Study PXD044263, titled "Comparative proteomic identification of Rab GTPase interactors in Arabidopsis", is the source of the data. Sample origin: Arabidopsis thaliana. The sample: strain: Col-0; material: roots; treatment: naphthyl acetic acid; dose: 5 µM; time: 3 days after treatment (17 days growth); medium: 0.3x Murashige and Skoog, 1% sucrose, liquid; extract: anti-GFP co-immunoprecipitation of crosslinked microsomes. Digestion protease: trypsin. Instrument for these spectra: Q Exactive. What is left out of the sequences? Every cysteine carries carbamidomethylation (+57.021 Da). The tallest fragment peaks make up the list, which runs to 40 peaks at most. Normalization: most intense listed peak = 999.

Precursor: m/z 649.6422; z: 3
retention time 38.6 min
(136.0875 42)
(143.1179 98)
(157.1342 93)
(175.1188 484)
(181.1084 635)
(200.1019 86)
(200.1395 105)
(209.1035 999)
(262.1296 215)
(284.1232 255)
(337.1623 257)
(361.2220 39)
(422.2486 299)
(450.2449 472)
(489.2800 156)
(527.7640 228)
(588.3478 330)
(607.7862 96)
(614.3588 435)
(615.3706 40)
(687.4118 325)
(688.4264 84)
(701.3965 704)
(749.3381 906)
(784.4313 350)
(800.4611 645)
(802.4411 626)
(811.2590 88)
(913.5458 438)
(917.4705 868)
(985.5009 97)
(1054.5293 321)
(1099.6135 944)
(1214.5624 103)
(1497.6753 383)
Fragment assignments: 175.1188 is y1, 181.1084 is a2, 200.1019 is int(AAG), 209.1035 is b2, 262.1296 is b3-18, 284.1232 is int(PAD), 337.1623 is b4, 361.2220 is y3, 422.2486 is a5, 450.2449 is b5, 489.2800 is y4, 527.7640 is y9^2, 588.3478 is y5, 607.7862 is y10^2, 687.4118 is y6, 749.3381 is y13^2, 784.4313 is y7-18, 802.4411 is y7, 917.4705 is y8, 1054.5293 is y9, 1214.5624 is y10, 1497.6753 is y13
Peptide: HAAGIPADCHDDVVQVSR
Assignment confidence: very high
Runners-up: none
Chemical formula: C80H127N27O28S; Calculated monoisotopic mass: 1945.9065 Da; Precursor error: -0.9 ppm; Matched intensity: 69%; Cleavages seen: 12 of 17; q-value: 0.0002
Likely interfering peptide: AKGELVSPTQLR, charge 2, m/z 649.87; its peaks: 200.1395 is b2, 614.3588 is y5, 701.3965 is y6, 800.4611 is y7, 913.5458 is y8, 1099.6135 is y10